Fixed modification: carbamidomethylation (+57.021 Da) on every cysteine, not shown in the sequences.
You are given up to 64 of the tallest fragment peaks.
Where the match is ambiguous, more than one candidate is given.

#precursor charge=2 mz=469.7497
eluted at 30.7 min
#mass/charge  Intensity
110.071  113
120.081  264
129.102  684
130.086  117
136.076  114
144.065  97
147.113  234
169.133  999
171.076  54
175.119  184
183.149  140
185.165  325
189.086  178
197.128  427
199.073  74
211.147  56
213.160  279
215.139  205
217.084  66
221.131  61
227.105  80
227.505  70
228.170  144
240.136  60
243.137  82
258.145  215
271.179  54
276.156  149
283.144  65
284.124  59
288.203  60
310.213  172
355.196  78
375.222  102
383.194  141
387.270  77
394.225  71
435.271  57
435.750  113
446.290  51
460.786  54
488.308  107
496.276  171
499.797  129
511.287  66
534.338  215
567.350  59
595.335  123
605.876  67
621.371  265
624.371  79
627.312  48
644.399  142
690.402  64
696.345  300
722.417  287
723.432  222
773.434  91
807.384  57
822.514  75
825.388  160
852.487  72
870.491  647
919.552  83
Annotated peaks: 120.081 is imm. F, 175.119 is y1, 189.086 is a2, 199.073 is b2-H2O, 217.084 is b2, 271.179 is y2-NH3, 288.203 is y2, 387.270 is y3, 534.338 is y4, 621.371 is y5, 722.417 is y6
Proposed peptide: DTTSFVLR
P(correct): 0.99
Competing matches: none
Modified residues: none
Molecular formula: C41H67N11O14
Theoretical neutral mass: 937.4869 Da
Precursor error: -2.2 ppm
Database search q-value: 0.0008
Protein: Tenascin (TNC, F1MRZ6)
Protein's organism: Bos taurus
Precursor neutral mass: 937.485 Da

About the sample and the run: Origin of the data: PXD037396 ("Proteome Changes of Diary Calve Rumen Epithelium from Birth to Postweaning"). Sample from Bos taurus. Conditions of this sample: strain: Holstein; material: rumen epithelium. The digestion used trypsin. Data were collected with HCD fragmentation on Q Exactive HF.